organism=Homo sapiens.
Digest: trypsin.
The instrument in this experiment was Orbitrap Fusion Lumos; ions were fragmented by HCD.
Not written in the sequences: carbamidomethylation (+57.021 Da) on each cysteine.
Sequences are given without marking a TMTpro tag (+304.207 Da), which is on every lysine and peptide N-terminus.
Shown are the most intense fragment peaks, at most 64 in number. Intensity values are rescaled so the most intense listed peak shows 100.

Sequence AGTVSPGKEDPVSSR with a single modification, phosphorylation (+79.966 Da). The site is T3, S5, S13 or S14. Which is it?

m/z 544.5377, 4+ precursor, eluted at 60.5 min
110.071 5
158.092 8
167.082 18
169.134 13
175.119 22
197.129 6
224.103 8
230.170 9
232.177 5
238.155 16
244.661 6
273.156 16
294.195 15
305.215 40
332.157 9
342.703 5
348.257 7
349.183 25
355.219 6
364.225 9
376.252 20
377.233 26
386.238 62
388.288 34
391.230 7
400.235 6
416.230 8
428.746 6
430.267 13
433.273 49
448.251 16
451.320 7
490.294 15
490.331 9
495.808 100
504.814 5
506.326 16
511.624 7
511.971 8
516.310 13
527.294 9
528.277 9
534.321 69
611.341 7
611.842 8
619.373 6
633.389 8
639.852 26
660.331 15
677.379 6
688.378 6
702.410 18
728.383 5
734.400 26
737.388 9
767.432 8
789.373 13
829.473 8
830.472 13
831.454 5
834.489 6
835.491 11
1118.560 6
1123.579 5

AGTVS(ph)PGKEDPVSSR, with S5 as the site. b3+ at 534.321 and b4+ at 633.389 can be matched with the modification on S5, but not with it on T3. The fragment evidence, y5++ at 273.156, y3+ at 349.183 and y9++ at 639.852, agrees with S5 but not with S13. S5 accounts for y5++ at 273.156, y3+ at 349.183 and y9++ at 639.852, which S14 cannot do.

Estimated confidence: 99%
Marked peaks: 158.092 -> y1-NH3+; 175.119 -> y1+; 273.156 -> y5++; 305.215 -> tag ion; 332.157 -> y3-NH3+; 348.257 -> a1+; 349.183 -> y3+; 376.252 -> b1+; 433.273 -> b2+; 448.251 -> y4+; 506.326 -> a3+; 516.310 -> b3-H2O+; 527.294 -> y5-H2O+; 528.277 -> y5-NH3+; 534.321 -> b3+; 611.341 -> y8++; 611.842 -> y8++ M+1; 619.373 -> int(GKE); 633.389 -> b4+; 639.852 -> y9++; 660.331 -> y6+; 677.379 -> int(KED); 688.378 -> y10++; 702.410 -> b5-H3PO4+; 734.400 -> int(GKED); 789.373 -> y7+; 831.454 -> int(PGKED)